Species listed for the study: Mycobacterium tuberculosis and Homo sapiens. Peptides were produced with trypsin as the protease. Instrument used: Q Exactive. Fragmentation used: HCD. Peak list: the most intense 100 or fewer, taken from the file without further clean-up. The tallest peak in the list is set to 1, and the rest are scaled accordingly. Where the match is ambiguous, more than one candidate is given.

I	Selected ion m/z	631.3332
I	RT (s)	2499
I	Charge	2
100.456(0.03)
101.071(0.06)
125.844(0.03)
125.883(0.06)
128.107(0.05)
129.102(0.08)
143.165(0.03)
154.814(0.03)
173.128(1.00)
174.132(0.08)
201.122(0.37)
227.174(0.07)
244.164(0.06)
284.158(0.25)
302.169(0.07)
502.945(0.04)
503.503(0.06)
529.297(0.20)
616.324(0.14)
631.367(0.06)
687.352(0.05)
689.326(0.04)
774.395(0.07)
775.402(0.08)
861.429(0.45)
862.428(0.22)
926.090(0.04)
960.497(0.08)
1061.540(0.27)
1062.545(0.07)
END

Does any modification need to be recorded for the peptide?
No modification to report.

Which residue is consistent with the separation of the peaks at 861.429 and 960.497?
The two peaks differ by 99.068; this matches valine (V), residue mass 99.068.

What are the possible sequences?
1) TVTVSSASPTSPK [secure, 99%]

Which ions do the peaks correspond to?
y1-H2O 129.10, a2 173.13, a2 iso1 174.13, b2 201.12, y2 244.16, b3-H2O 284.16, b3 302.17, y5 529.30, y6 616.32, y8 774.40, y9 861.43, y9 iso1 862.43, y10 960.50, y11 1061.54, y11 iso1 1062.55

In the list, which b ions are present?
b2 and b3.

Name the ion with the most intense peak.
m/z 173.128 is due to a2, that is, the first 2 residues (TV), charge 1+, minus CO.

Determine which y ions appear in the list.
y2, y5, y6, y8, y9, y10 and y11.

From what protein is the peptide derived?
Immunoglobulin alpha-2 heavy chain (P0DOX2, Homo sapiens), residues 110 to 122.